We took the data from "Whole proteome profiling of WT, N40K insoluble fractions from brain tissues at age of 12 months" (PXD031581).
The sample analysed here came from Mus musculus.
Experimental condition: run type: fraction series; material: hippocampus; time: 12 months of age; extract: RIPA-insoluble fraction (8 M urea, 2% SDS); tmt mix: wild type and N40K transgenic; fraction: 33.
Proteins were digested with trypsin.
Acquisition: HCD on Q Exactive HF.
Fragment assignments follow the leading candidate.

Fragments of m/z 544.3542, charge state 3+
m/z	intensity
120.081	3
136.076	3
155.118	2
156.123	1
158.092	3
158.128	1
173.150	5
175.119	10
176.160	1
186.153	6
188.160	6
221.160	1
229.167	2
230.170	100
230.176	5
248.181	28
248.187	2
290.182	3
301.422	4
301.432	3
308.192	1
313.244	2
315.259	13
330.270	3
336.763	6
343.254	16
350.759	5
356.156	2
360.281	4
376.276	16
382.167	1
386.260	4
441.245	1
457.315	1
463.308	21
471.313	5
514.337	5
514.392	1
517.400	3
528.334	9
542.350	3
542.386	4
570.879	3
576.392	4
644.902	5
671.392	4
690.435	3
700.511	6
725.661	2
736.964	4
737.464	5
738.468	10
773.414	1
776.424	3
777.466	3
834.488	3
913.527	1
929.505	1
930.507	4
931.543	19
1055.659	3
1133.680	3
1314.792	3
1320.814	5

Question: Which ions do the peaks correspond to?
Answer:
376.276 → y1
463.308 → y2
576.392 → y3
690.435 → y4
777.466 → y5
834.488 → y6
931.543 → y7
644.902 → y8^2
343.254 → b1
700.511 → b2
350.759 → b2^2
471.313 → b5^2
1055.659 → b6
528.334 → b6^2
913.527 → y7-H2O
315.259 → a1
356.156 → internal PGSN
230.170 → cleaved tag

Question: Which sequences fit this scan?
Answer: (tmt)-IK(tmt)PGSNISK(tmt)
Assignment confidence: very high, 99%

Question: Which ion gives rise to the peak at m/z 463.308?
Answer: At m/z 463.308 the ion is y2, which denotes the last 2 residues (SK), charge 1+.

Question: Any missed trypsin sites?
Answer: There are none.

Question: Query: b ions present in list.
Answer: b1, b2, b5 and b6.

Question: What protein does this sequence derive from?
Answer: Putative helicase MOV-10 (Mov10, P23249), residues 93 to 101.